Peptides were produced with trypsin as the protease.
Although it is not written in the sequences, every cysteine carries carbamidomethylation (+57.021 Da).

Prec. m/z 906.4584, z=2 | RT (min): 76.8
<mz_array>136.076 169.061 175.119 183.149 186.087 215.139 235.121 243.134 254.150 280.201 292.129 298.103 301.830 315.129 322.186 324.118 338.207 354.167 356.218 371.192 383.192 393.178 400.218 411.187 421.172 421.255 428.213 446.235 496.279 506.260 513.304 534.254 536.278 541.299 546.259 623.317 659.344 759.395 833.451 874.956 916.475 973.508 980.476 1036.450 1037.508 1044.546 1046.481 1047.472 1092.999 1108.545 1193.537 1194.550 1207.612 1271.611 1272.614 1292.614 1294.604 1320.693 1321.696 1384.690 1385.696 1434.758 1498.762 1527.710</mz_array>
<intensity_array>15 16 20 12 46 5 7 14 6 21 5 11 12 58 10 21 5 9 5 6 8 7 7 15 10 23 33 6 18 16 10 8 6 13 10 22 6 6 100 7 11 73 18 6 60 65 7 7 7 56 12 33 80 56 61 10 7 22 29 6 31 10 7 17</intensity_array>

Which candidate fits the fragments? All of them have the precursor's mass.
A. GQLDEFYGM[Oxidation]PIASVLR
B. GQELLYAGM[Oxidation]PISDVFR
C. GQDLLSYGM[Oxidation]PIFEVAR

The answer is GQELLYAGM[Oxidation]PISDVFR, option B. Matched b and y ions: 2 for A, 15 for B and 2 for C.

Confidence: 0.99
Identified fragments: 136.076 immonium Y, 169.061 b2-NH3, 175.119 y1, 186.087 b2, 215.139 internal EL-CO, 243.134 internal EL, 292.129 internal YAG, 298.103 b3-NH3, 315.129 b3, 322.186 y2, 338.207 internal ELL-H2O, 356.218 internal ELL, 371.192 internal QEL, 400.218 a4, 411.187 b4-NH3, 421.255 y3, 428.213 b4, 513.304 a5, 536.278 y4, 541.299 b5, 546.259 y10-NH3++, 623.317 y5, 659.344 internal PISDVF, 833.451 y7, 973.508 y9-CH4SO, 980.476 y8, 1037.508 y9, 1044.546 y10-CH4SO, 1108.545 y10, 1207.612 y11-CH4SO, 1271.611 y11, 1272.614 y11 iso1, 1320.693 y12-CH4SO, 1321.696 y12-CH4SO iso1, 1384.690 y12